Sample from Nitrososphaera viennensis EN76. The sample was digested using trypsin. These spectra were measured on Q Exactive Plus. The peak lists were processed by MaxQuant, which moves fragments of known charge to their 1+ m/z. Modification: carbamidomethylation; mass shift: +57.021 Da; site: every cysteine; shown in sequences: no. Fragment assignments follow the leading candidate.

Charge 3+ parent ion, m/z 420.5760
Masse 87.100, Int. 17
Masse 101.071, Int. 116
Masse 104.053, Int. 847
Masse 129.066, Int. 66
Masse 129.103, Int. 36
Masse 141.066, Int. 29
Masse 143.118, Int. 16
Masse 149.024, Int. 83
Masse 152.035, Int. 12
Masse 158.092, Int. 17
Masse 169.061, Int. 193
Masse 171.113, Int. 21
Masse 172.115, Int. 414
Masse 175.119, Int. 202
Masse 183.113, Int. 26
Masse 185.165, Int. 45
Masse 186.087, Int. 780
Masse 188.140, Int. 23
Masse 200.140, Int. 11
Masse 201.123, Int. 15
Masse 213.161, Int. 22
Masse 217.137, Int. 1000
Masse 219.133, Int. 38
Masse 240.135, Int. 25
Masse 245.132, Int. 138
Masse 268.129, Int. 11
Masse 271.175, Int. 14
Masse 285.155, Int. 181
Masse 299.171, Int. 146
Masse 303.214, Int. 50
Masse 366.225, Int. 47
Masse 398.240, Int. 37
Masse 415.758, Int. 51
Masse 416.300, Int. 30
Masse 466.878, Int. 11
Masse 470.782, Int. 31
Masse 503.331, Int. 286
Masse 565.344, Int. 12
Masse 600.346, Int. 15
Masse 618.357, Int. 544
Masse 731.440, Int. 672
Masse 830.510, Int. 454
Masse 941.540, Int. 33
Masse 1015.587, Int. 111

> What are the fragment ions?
{"217.14": "a2", "104.05": "imm(M)", "186.09": "GQ internal", "731.44": "y6", "618.36": "y5", "830.51": "y7", "503.33": "y4", "175.12": "y1", "285.16": "GQV internal", "299.17": "LGQ internal", "245.13": "b2", "101.07": "imm(Q)", "1015.59": "y9", "415.76": "y7^2+", "303.21": "y2", "366.23": "y6^2+", "185.17": "VL-28 internal", "398.24": "LGQV internal", "941.54": "y8-17", "470.78": "y8-18^2+", "416.30": "y3", "183.11": "SL-18 internal", "213.16": "VL internal", "171.11": "LG internal", "158.09": "y1-17", "143.12": "LG-28 internal", "201.12": "SL internal", "600.35": "y5-18", "200.14": "y3-17^2+"}

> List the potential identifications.
MLGQVLDSLKR - 0.99

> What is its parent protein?
Uncharacterized protein (NVIE_002240, A0A060HCG6), residues 71 to 81.